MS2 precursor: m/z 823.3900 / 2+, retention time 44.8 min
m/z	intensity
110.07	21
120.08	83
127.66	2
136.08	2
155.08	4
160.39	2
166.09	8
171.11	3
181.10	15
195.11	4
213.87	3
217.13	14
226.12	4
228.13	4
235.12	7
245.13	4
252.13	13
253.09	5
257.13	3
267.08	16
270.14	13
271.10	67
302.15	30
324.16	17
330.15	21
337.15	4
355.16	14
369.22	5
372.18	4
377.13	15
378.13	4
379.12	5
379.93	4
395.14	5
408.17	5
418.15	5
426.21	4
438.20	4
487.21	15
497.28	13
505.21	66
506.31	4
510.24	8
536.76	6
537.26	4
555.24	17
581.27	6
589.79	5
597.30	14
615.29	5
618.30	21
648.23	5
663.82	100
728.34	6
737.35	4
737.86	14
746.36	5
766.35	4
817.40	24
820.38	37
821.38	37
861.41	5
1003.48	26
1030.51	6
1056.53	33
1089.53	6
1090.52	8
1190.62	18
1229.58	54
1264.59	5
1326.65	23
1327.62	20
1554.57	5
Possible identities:
  ATFPPEWAQLPHHD	near certain, 99%
Calculated mass: 1644.7685 Da
Annotation:
663.82	y11++
120.08	F immonium
271.10	y2
505.21	y4
1229.58	y10
302.15	b3-H2O
1003.48	y8
817.40	y7
1326.65	y11
618.30	y5
110.07	H immonium
324.16	internal PPE
487.21	y4-H2O
217.13	internal FP-CO
510.24	internal PPEW
235.12	internal PH
581.27	internal PPEWA
728.34	y6-H2O
746.36	y6
408.17	y3
615.29	y10++
253.09	y2-H2O
245.13	internal FP
737.35	y12++
195.11	internal PP
155.08	b2-H2O

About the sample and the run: The material is from Homo sapiens. Which fragmentation method? HCD.